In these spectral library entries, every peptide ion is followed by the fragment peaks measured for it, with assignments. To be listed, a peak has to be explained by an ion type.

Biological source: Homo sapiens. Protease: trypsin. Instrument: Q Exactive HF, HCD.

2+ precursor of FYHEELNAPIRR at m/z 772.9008
110.07 457 imm H
112.09 102 imm R-17
120.08 87 imm F
136.08 128 imm Y
157.11 63 y1-18
175.12 990 y1
249.10 44 internal HE-18
267.11 177 internal HE
282.18 72 internal API
283.14 130 a2
378.14 42 internal HEE-18
396.15 70 internal HEE
430.19 99 b3-18
448.19 445 b3
484.79 95 y8(2+)
524.33 126 y4-17
541.36 109 y4
577.24 258 b4
595.37 97 y5-17
609.32 485 y10-17(2+)
612.40 144 y5
617.84 652 y10(2+)
690.85 68 y11-17(2+)
691.36 76 y11-17(2+)+i
699.37 179 y11(2+)
706.28 244 b5
709.41 146 y6-17
726.44 114 y6
763.90 213 parent-18(2+)
764.39 999 parent-17(2+)
819.36 141 b6
822.49 145 y7-17
839.53 207 y7
933.41 79 b7
951.54 227 y8-17
968.56 176 y8
1004.45 176 b8
1080.58 282 y9-17
1097.60 135 y9
1217.64 101 y10-17
1234.66 43 y10
1342.69 59 a11
1370.69 357 b11
Confidence: 99%